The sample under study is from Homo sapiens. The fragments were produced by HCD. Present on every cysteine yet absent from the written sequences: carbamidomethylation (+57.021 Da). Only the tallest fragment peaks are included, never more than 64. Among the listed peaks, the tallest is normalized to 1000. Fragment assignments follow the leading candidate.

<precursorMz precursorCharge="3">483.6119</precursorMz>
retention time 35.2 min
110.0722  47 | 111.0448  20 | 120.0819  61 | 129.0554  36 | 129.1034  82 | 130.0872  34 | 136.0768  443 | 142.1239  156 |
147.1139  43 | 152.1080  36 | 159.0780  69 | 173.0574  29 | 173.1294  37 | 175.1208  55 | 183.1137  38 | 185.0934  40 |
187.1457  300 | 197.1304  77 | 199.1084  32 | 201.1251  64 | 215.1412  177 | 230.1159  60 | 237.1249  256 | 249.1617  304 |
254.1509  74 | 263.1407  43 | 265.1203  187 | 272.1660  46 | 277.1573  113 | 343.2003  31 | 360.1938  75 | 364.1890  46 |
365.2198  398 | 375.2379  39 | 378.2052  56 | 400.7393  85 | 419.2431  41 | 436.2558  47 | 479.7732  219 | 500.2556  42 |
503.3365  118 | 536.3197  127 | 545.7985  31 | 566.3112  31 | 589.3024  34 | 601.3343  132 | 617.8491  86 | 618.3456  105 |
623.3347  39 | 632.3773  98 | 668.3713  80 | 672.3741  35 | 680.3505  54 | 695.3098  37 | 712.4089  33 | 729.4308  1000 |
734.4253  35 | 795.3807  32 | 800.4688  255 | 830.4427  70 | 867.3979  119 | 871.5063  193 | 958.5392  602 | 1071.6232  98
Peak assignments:
- y1-H2O, 129.1034
- y1-NH3, 130.0872
- imm Y, 136.0768
- y1, 147.1139
- int(SA), 159.0780
- int(LS-CO), 173.1294
- int(LS-H2O), 183.1137
- a2, 187.1457
- b2-H2O, 197.1304
- int(LS), 201.1251
- b2, 215.1412
- int(SAA), 230.1159
- int(TY-CO), 237.1249
- int(YL-CO), 249.1617
- int(TY), 265.1203
- int(YL), 277.1573
- int(LSAA), 343.2003
- b3-H2O, 360.1938
- int(YLS), 364.1890
- y6²⁺, 365.2198
- b3, 378.2052
- y7²⁺, 400.7393
- y8²⁺, 436.2558
- y9²⁺, 479.7732
- y4, 503.3365
- y10²⁺, 536.3197
- y11²⁺, 617.8491
- y11²⁺ isotope, 618.3456
- y5, 632.3773
- y12²⁺, 668.3713
- y6-NH3, 712.4089
- y6, 729.4308
- y7, 800.4688
- y8, 871.5063
- y9, 958.5392
- y10, 1071.6232
Best candidate: ITYLSAAPESLRK
Chance of being right: 99%
Calculated monoisotopic mass: 1447.8035 Da | Bonds covered: 10 of 12 | Source protein: Cytoplasmic dynein 2 heavy chain 1 (DYNC2H1, Q8NCM8) | Taxon: Homo sapiens | Neutral mass: 1447.814 Da